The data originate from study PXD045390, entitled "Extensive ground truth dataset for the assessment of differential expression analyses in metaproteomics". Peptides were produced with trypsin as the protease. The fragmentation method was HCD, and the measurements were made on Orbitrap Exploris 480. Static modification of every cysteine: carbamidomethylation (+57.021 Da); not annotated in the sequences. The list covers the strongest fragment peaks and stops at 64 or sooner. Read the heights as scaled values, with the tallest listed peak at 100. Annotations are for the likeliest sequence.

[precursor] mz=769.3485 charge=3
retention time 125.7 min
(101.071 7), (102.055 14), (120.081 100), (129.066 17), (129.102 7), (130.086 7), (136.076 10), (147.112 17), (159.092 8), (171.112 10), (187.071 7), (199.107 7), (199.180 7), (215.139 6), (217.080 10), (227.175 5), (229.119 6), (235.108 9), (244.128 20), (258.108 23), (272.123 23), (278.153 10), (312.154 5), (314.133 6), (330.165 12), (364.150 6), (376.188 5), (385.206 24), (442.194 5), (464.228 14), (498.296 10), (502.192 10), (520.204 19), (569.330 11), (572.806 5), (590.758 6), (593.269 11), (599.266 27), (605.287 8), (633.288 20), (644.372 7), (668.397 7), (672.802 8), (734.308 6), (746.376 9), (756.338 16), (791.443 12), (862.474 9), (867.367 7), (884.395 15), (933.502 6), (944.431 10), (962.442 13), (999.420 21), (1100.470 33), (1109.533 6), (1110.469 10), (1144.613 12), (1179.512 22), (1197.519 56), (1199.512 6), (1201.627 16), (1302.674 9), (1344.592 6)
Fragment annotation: 120.081 [immonium F]; 1197.519 [y9]; 1100.470 [y8]; 599.266 [y9++]; 258.108 [b3]; 1179.512 [y9-H2O]; 999.420 [y7]; 633.288 [b6]; 520.204 [b5]; 129.066 [b2]; 147.112 [y1]; 756.338 [y5]; 884.395 [y6]; 102.055 [immonium E]; 464.228 [y3]; 962.442 [b9]; 330.165 [int(LTD)]; 593.269 [y4]; 502.192 [b5-H2O]; 171.112 [int(PT-CO)]; 217.080 [int(TD)]; 136.076 [immonium Y]; 278.153 [y2]; 944.431 [b9-H2O]; 746.376 [b7]; 672.802 [y10++]; 159.092 [immonium W]; 129.102 [y1-H2O]; 187.071 [int(GE)]; 130.086 [y1-NH3]; 101.071 [a2]; 199.180 [int(IL-CO)]; 867.367 [y6-NH3]; 199.107 [int(PT)]; 314.133 [int(PTD)]; 1344.592 [y10]; 229.119 [int(DI)]; 364.150 [int(TDF)]; 215.139 [int(LT)]; 590.758 [y9-NH3++]; 312.154 [int(LTD-H2O)]; 442.194 [int(PTDQ)]; 376.188 [int(FDI)]; 227.175 [int(IL)]
Rank 1: AGEFDILTDFPTDQYEWMK
Conf.: 99%
Lower-ranked matches: none close
Chemical formula: C106H148N22O34S
Calculated mass: 2305.0249 Da
Precursor error: -0.5 ppm
Intensity explained: 75%
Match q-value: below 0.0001
Measured neutral mass: 2305.024 Da
Residues whose order the peaks leave open: A1-G2, F4-D5, T8-D9